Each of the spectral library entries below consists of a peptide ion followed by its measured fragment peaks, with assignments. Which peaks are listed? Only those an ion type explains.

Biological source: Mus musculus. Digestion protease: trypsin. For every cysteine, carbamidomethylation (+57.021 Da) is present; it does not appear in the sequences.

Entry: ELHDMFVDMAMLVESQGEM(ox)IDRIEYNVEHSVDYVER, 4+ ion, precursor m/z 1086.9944
104.053; 64.8 "immonium M"
110.072; 100.0 "immonium H"
120.081; 32.8 "immonium F"
175.119; 45.3 "y_1"
253.092; 43.0 "HD internal"
362.178; 40.1 "b_3-H2O"
380.192; 78.6 "b_3"
477.209; 47.6 "b_4-H2O"
494.217; 20.8 "b_8^2"
495.220; 65.0 "b_4"
502.742; 49.7 "y_8^2"
566.293; 99.7 "y_4"
595.253; 65.4 "b_10^2"
608.248; 31.4 "b_5-H2O"
626.261; 46.4 "b_5"
660.770; 23.8 "b_11^2"
681.317; 23.8 "y_5"
773.326; 54.4 "b_6"
780.389; 27.1 "y_6"
867.421; 89.7 "y_7"
872.398; 37.0 "b_7"
954.467; 35.5 "y_15^2"
971.443; 21.9 "y_24^3"
987.421; 53.4 "b_8"
1004.478; 76.4 "y_8"
1026.460; 34.3 "y_34^4"
1026.708; 66.1 "y_34^4+i"
1026.960; 66.8 "y_34^4+2i"
1082.736; 81.2 "precursor-NH3^4"
1082.989; 80.8 "precursor-NH3^4+i"
1118.462; 26.5 "b_9"
1133.527; 46.6 "y_9"
1171.501; 22.1 "b_10-H2O"
1189.500; 93.6 "b_10"
1290.583; 20.9 "y_21-NH3^2"
1320.546; 54.6 "b_11"
1342.616; 56.9 "y_22^2"
1398.614; 22.9 "y_23-NH3^2"
1456.666; 56.7 "y_24^2"
1513.196; 27.4 "y_25^2"
Probability: 99%

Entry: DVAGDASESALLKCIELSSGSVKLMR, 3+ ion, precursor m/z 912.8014
133.043; 8.7 "immonium C(cam)"
175.119; 24.8 "y_1"
187.108; 100.0 "a_2"
215.103; 72.8 "b_2"
244.093; 13.3 "AGD internal"
272.160; 10.5 "SAL internal"
286.139; 17.4 "b_3"
539.308; 9.8 "y_10^2"
790.457; 15.8 "y_7"
804.440; 15.9 "y_14^2"
860.974; 13.2 "y_15^2"
877.492; 21.2 "y_8"
917.510; 9.6 "y_16^2"
953.034; 11.0 "y_17^2"
964.526; 34.8 "y_9"
996.558; 23.1 "y_18^2"
1061.059; 14.4 "y_19^2"
1104.590; 37.0 "y_20^2"
1140.102; 17.5 "y_21^2"
1197.615; 12.7 "y_22^2"
1206.646; 22.9 "y_11"
1226.132; 38.6 "y_23^2"
1261.657; 45.4 "y_24^2"
1319.739; 11.2 "y_12"
1479.767; 21.4 "y_13"
1607.844; 13.1 "y_14"
Probability: 99%